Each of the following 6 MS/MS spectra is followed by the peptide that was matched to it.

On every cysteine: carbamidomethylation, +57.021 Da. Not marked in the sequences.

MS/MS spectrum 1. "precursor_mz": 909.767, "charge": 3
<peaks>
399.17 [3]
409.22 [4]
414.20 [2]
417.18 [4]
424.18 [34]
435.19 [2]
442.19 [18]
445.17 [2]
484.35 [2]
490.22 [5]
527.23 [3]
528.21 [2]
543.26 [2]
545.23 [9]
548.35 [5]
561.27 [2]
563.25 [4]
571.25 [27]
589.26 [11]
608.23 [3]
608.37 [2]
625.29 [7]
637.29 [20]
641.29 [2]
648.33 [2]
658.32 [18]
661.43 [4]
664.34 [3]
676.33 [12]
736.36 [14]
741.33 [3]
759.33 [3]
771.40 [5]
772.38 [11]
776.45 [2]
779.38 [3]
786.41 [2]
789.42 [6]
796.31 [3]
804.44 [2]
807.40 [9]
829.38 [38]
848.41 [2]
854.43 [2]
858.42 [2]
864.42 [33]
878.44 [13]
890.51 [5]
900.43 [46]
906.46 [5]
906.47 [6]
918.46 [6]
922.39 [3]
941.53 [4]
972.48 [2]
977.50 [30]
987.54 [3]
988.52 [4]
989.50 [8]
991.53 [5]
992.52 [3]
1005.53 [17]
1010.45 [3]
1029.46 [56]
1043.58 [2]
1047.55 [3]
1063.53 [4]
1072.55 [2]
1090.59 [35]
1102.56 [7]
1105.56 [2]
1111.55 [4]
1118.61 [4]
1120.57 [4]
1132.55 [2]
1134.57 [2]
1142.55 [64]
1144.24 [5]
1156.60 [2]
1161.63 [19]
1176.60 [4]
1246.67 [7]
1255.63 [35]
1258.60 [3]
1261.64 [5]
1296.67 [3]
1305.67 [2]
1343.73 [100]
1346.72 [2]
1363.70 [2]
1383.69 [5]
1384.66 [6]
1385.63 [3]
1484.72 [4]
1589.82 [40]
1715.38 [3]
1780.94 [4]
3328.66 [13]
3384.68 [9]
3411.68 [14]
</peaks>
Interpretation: [Gln->pyro-Glu]-QTQTFSTYSDNQPGVLIQVFEGER - 90%
Intensity explained: 35% | Source protein: Heat shock cognate 71 kDa protein (hsp70.2, B0UXR9) | Location: 426-449
What each peak is: 490.22 = y4; 637.29 = y5; 736.36 = y6; 864.42 = y7; 977.50 = y8; 1090.59 = y9; 1246.67 = y11; 1343.73 = y12; 442.19 = b4; 589.26 = b5; 424.18 = b4-H2O; 571.25 = b5-H2O; 759.33 = b7-H2O; 922.39 = b8-H2O; 414.20 = a4; 561.27 = a5; 445.17 = SDNQ internal

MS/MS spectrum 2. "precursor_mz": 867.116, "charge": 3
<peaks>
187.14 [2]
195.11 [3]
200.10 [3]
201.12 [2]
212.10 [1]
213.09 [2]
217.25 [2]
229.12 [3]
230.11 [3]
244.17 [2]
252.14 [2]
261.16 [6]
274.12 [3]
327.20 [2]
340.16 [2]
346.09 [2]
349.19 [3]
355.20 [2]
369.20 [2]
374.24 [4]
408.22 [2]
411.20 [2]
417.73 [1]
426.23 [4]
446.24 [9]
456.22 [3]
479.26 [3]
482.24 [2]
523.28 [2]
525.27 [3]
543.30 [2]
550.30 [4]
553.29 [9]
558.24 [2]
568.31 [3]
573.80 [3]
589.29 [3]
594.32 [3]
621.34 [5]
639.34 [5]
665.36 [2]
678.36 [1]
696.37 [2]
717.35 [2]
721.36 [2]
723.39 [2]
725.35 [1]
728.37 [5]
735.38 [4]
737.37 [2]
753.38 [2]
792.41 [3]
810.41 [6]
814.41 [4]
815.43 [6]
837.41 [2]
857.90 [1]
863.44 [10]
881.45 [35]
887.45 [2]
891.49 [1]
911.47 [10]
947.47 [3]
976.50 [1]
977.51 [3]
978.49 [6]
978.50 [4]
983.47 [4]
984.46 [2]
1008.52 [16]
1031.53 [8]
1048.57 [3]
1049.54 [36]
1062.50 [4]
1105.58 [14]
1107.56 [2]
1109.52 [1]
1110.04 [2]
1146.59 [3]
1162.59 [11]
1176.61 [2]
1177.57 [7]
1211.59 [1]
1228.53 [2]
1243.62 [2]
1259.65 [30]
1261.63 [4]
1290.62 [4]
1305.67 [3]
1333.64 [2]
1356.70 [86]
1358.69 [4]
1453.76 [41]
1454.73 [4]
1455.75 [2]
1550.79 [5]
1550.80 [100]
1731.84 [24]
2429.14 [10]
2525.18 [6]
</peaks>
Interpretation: TGPVAAAAGGGAPAPPPPGPPPPPMDLNK - 99%
Intensity explained: 73% | Source protein: Adenylyl cyclase-associated protein (cap1, Q6YBS2) | Location: 207-235
What each peak is: 261.16 = y2; 374.24 = y3; 717.35 = y6; 814.41 = y7; 911.47 = y8; 1008.52 = y9; 1105.58 = y10; 553.29 = y10^2; 1162.59 = y11; 1259.65 = y12; 1356.70 = y13; 1453.76 = y14; 1550.80 = y15; 355.20 = b4; 426.23 = b5; 568.31 = b7; 639.34 = b8; 696.37 = b9; 753.38 = b10; 810.41 = b11; 881.45 = b12; 978.50 = b13; 1049.54 = b14; 1146.59 = b15; 1243.62 = b16; 408.22 = b5-H2O; 479.26 = b6-H2O; 550.30 = b7-H2O; 621.34 = b8-H2O; 678.36 = b9-H2O; 735.38 = b10-H2O; 792.41 = b11-H2O; 863.44 = b12-H2O; 1031.53 = b14-H2O; 327.20 = a4; 195.11 = PP internal; 200.10 = AAG internal; 201.12 = DL-CO internal; 229.12 = DL internal; 252.14 = PPG internal; 349.19 = PPPG internal; 446.24 = PPPPG internal; 543.30 = PPPPGP internal

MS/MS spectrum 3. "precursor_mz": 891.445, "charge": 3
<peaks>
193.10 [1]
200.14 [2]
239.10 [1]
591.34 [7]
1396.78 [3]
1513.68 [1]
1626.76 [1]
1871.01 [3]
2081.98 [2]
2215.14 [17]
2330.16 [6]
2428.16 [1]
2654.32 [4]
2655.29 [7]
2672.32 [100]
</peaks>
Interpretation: NIDDGTADRPYSHALVAGIDRYPR - 90%
Intensity explained: 90% | Source protein: Large ribosomal subunit protein eL27 (rpl27, Q7ZV82) | Location: 28-51
What each peak is: 591.34 = y4; 1871.01 = y16; 2215.14 = y20; 2330.16 = y21; 1513.68 = b14; 1626.76 = b15; 2081.98 = b20; 2428.16 = y22-NH3; 200.14 = a2; 2672.32 = precursor

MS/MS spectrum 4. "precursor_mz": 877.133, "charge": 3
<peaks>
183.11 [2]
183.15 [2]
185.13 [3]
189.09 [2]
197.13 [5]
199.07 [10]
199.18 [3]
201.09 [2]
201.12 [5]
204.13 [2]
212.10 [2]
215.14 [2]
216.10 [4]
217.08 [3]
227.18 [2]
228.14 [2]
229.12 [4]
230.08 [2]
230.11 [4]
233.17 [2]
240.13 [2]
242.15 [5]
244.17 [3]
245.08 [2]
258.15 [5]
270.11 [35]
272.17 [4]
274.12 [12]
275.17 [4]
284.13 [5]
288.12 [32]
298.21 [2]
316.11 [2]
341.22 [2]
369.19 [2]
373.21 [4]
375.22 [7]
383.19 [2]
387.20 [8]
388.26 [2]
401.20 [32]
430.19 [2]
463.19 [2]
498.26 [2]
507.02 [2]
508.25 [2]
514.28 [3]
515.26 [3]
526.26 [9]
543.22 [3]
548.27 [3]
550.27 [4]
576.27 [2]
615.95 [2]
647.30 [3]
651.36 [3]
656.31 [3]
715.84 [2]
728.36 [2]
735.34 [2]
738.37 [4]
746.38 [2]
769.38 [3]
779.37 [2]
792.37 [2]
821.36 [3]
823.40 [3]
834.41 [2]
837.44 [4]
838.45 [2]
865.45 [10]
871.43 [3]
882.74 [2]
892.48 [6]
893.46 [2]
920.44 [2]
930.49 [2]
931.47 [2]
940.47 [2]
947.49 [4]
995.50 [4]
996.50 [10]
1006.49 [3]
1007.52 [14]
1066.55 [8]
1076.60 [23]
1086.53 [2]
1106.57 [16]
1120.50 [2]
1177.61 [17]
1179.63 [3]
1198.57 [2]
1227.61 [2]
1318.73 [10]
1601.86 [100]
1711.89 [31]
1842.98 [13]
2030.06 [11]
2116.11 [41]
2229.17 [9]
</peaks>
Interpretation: DTALISWLQPADGGKPITNYIVEK - 90%
Intensity explained: 73% | Source protein: Titin isoform X1 (ttn.2, A0AC58GHF7) | Location: 15723-15746
What each peak is: 375.22 = y3; 1076.60 = y9; 1318.73 = y12; 1601.86 = y15; 865.45 = y16^2; 1842.98 = y17; 2116.11 = y19; 2229.17 = y20; 217.08 = b2; 288.12 = b3; 401.20 = b4; 514.28 = b5; 1177.61 = b22^2; 258.15 = y2-H2O; 651.36 = y12-NH3^2; 1711.89 = y16-H2O; 1106.57 = y20-NH3^2; 199.07 = b2-H2O; 270.11 = b3-H2O; 383.19 = b4-H2O; 769.38 = b7-H2O; 1179.63 = b11-NH3; 189.09 = a2; 373.21 = a4; 183.11 = IS-H2O internal; 185.13 = AL internal; 197.13 = IT-H2O internal; 199.18 = LI-CO internal; 201.12 = IS internal; 215.14 = IT internal; 216.10 = TN internal; 227.18 = LI internal; 229.12 = VE internal; 230.08 = DGG internal; 242.15 = LQ internal; 274.12 = SW internal; 284.13 = PAD internal; 298.21 = ALI internal; 387.20 = ISW internal; 515.26 = SWLQ internal; 526.26 = PADGGK internal

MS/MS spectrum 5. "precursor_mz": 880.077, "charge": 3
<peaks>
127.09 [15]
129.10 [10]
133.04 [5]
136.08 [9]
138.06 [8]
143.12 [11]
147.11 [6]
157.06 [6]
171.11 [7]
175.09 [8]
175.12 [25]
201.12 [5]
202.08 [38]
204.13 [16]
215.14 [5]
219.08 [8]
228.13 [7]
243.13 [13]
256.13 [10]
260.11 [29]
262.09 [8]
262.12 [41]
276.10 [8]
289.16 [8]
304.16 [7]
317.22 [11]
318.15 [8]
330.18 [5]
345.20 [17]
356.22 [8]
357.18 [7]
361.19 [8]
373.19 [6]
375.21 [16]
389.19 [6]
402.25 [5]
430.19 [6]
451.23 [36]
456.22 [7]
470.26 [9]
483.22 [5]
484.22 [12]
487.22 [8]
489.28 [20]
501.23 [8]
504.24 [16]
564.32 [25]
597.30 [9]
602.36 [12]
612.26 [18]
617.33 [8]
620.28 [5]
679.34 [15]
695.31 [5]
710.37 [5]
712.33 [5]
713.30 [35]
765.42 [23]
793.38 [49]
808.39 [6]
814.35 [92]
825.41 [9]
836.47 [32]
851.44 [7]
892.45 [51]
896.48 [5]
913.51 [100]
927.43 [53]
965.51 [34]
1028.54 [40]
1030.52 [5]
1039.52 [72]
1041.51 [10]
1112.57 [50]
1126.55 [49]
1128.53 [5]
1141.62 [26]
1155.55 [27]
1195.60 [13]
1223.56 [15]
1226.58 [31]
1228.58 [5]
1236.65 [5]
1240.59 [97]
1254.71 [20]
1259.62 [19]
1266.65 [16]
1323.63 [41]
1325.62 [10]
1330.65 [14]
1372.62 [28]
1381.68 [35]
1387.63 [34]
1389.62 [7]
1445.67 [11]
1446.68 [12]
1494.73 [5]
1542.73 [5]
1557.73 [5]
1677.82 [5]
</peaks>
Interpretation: SSVSSATFLESCGVADLITTCYGGR - 90%
Intensity explained: 18% | Source protein: Glycerol-3-phosphate dehydrogenase [NAD(+)] (gpd1c, Q7T3H5) | Location: 245-269
What each peak is: 175.12 = y1; 289.16 = y3; 612.26 = y5; 713.30 = y6; 814.35 = y7; 927.43 = y8; 1155.55 = y10; 1226.58 = y11; 157.06 = b2-H2O; 256.13 = b3-H2O; 430.19 = b5-H2O; 501.23 = b6-H2O; 133.04 = immonium C(cam); 136.08 = immonium Y

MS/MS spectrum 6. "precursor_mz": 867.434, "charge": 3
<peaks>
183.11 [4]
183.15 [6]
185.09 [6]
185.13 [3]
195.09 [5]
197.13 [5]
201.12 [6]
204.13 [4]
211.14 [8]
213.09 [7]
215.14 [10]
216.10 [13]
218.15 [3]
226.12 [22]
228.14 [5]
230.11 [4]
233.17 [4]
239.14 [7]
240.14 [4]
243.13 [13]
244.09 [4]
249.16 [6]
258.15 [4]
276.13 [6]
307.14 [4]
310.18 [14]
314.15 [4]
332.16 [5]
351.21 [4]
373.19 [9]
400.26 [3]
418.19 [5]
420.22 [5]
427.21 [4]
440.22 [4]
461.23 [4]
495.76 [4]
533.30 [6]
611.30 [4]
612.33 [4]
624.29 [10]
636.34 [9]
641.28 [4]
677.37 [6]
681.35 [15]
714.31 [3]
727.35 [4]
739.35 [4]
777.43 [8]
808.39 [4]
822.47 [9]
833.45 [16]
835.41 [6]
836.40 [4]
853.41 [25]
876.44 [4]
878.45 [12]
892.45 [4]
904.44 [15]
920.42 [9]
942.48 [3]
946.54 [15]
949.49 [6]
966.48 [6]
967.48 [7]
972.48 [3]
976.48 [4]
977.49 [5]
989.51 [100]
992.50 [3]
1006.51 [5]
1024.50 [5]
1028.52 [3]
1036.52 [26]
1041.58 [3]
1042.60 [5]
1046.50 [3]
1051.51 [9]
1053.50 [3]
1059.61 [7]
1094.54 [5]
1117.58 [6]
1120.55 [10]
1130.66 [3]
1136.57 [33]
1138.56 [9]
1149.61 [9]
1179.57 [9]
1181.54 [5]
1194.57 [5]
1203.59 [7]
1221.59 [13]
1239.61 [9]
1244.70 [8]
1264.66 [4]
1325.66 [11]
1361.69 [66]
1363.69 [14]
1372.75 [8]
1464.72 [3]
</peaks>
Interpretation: GHSGWVTQIATTPQFPDMILSASR - 99%
Intensity explained: 50% | Source protein: Small ribosomal subunit protein RACK1 (gnb2l1, O42248) | Location: 13-36
What each peak is: 420.22 = y4; 533.30 = y5; 777.43 = y7; 892.45 = y8; 989.51 = y9; 1136.57 = y10; 1264.66 = y11; 1361.69 = y12; 681.35 = y12^2; 1203.59 = y22^2; 195.09 = b2; 624.29 = b6; 853.41 = b8; 427.21 = b8^2; 966.48 = b9; 1138.56 = b11; 1239.61 = b12; 1464.72 = b14; 258.15 = y5-H2O^2; 972.48 = y9-NH3; 418.19 = b8-H2O^2; 1120.55 = b11-H2O; 1221.59 = b12-H2O; 611.30 = b12-H2O^2; 183.11 = VT-H2O internal; 185.09 = PD-CO internal; 185.13 = IA internal; 201.12 = VT internal; 213.09 = PD internal; 226.12 = PQ internal; 230.11 = TQ internal; 276.13 = QF internal; 373.19 = PQF internal; 967.48 = b9 isotope

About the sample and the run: Origin (species): Danio rerio. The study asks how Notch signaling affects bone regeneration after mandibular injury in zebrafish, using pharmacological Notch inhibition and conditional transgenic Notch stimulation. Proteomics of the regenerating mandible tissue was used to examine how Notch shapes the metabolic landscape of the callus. Digestion enzyme: trypsin. Analysis was carried out on Q Exactive HF. Fragment m/z values are singly charged equivalents where a charge could be assigned, and as recorded otherwise.